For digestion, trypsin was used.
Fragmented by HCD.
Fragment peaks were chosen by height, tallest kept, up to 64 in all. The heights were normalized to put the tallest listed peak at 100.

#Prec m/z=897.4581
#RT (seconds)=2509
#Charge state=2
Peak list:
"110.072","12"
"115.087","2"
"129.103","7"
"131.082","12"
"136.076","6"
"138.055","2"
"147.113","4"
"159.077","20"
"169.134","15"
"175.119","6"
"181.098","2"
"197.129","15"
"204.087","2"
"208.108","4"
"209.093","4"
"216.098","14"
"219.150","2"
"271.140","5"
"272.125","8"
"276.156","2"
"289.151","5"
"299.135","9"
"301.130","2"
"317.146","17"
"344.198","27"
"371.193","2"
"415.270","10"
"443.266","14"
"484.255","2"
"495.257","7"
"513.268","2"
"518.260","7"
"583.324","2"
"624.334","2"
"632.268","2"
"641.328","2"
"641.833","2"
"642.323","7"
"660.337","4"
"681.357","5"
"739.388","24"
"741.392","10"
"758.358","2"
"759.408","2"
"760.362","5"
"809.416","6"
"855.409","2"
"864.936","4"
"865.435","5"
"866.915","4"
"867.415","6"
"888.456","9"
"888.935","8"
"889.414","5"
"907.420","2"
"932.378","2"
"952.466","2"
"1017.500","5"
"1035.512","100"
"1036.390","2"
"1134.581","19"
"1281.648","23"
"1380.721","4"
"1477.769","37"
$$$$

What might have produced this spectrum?
SAGTPVFVPEQGGYKEK - confident

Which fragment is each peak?
y9: 1035.512
y13: 1477.769
int(PVF): 344.198
y13++: 739.388
y11: 1281.648
b2: 159.077
y10: 1134.581
b4: 317.146
int(PV): 197.129
int(PV-CO): 169.134
int(PVFV): 443.266
b3: 216.098
a2: 131.082
b8-H2O: 741.392
precursor-H2O++: 888.456
b4-H2O: 299.135
y1-H2O: 129.103
b7-H2O: 642.323
y9++: 518.260
b6-H2O: 495.257
imm. Y: 136.076
y7: 809.416
y6: 681.357
a4: 289.151
y9-H2O: 1017.500
y1: 147.113
y12: 1380.721
b7: 660.337
b8: 759.408
b6: 513.268
int(PEQGGY): 632.268
y5: 624.334
y11++ isotope: 641.833
y2: 276.156
y11++: 641.328